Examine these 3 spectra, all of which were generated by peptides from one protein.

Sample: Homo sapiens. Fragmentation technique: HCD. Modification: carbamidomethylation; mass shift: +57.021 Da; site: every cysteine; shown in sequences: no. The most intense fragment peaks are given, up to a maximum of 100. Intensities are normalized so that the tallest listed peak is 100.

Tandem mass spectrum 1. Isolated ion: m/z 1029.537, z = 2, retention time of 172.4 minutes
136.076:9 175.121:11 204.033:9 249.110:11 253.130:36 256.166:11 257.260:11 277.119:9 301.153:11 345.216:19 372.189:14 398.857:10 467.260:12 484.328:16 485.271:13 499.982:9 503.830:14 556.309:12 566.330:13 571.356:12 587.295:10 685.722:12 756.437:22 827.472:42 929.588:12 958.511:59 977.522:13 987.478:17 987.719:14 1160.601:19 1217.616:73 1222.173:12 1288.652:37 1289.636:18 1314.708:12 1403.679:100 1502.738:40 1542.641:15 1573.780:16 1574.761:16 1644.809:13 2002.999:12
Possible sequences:
#1 LAASAAAVDAGMAMAGQSPVLR	firm
What each peak is: 175.121: y1; 256.166: b3; 301.153: internal AASA; 467.260: b6-H2O; 484.328: y4; 485.271: b6; 556.309: b7; 571.356: y5; 756.437: y7; 827.472: y8; 958.511: y9; 1160.601: y11; 1217.616: y12; 1288.652: y13; 1403.679: y14; 1502.738: y15; 1573.780: y16; 1644.809: y17

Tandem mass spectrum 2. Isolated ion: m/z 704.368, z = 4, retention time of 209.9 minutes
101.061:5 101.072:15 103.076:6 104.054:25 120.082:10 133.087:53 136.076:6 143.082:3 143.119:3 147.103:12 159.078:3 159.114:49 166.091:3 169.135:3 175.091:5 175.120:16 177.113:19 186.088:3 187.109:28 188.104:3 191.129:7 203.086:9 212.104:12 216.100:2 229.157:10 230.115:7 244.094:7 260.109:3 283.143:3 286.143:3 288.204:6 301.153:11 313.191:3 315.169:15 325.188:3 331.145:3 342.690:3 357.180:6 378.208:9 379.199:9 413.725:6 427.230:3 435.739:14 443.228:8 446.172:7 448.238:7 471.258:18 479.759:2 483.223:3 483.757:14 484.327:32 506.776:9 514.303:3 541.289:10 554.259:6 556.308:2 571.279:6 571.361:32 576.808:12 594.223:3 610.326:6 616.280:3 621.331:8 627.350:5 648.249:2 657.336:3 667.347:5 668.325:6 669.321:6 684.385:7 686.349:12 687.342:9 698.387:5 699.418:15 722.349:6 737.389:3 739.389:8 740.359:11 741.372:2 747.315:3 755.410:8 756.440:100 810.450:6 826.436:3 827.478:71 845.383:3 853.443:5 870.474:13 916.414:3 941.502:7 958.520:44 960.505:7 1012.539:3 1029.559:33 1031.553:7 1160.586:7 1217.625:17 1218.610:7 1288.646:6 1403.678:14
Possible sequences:
#1 SVQSGNLALAASAAAVDAGMAMAGQSPVLR	firm
What each peak is: 101.072: imm(Q); 104.054: imm(M); 143.082: internal AA; 159.078: internal AS; 159.114: a2; 175.091: internal MA-CO; 175.120: y1; 186.088: internal GQ; 187.109: b2; 188.104: internal QS-CO; 203.086: internal MA; 212.104: internal AAS-H2O; 216.100: internal QS; 230.115: internal AAS; 244.094: internal DAG; 260.109: internal AGM; 286.143: internal AVD; 288.204: y2; 301.153: internal AASA; 313.191: internal AAAV; 315.169: b3; 331.145: internal AGMA; 357.180: internal AAVD; 471.258: y9-NH3++; 479.759: y9++; 484.327: y4; 506.776: y10-NH3++; 571.361: y5; 669.321: b7-NH3; 686.349: b7; 699.418: y6; 739.389: b8-H2O; 740.359: b8-NH3; 756.440: y7; 810.450: y8-NH3; 827.478: y8; 853.443: b9-NH3; 870.474: b9; 941.502: b10; 958.520: y9; 1012.539: b11; 1029.559: y10; 1160.586: y11; 1217.625: y12; 1288.646: y13; 1403.678: y14

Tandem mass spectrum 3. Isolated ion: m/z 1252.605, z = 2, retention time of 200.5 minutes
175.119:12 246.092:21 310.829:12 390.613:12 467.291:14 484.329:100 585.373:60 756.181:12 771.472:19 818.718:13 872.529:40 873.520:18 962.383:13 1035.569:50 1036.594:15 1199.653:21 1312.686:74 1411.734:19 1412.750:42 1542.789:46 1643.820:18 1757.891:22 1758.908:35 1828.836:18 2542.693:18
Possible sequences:
#1 MNTEEAANTMVNYYTSVTPVLR	firm
What each peak is: 175.119: y1; 246.092: b2; 467.291: y4-NH3; 484.329: y4; 585.373: y5; 771.472: y7; 872.529: y8; 962.383: b9; 1035.569: y9; 1312.686: y11; 1411.734: y12; 1542.789: y13; 1643.820: y14; 1757.891: y15; 1758.908: y15 isotope

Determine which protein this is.
Polypyrimidine tract-binding protein 1 (PTBP1, P26599).

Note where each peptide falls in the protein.
MNTEEAANTMVNYYTSVTPVLR (101-122), SVQSGNLALAASAAAVDAGMAMAGQSPVLR (156-185), LAASAAAVDAGMAMAGQSPVLR (164-185).

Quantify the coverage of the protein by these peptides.
Out of 557 residues, 52; that is 9%.